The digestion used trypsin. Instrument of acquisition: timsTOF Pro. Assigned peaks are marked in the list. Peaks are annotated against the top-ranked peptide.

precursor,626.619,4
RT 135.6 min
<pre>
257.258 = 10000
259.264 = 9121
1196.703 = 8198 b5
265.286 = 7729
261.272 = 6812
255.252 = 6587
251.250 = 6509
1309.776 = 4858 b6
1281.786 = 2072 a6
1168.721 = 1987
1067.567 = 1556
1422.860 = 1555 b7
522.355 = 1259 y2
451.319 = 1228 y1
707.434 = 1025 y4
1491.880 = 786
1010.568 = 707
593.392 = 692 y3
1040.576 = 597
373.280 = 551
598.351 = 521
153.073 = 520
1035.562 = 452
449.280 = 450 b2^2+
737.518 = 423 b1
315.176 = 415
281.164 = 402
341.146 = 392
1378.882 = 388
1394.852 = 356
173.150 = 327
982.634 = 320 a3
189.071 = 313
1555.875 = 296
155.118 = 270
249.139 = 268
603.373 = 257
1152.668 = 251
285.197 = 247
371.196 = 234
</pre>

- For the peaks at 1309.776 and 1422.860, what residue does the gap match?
  Observed difference: 113.084. Matching residue: leucine or isoleucine (L/I). Residue mass: 113.084.

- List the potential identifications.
  1. [TMTpro]-K[TMTpro]C[Carbamidomethyl]LGELIC[Carbamidomethyl]TLNAAK[TMTpro]	confident

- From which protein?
  Triosephosphate isomerase (A0A8C2N272), residues 57 to 70 (not unique: other genes encoding it, 4).

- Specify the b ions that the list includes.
  b1, b2, b5, b6 and b7.

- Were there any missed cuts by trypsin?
  1 missed, following K1.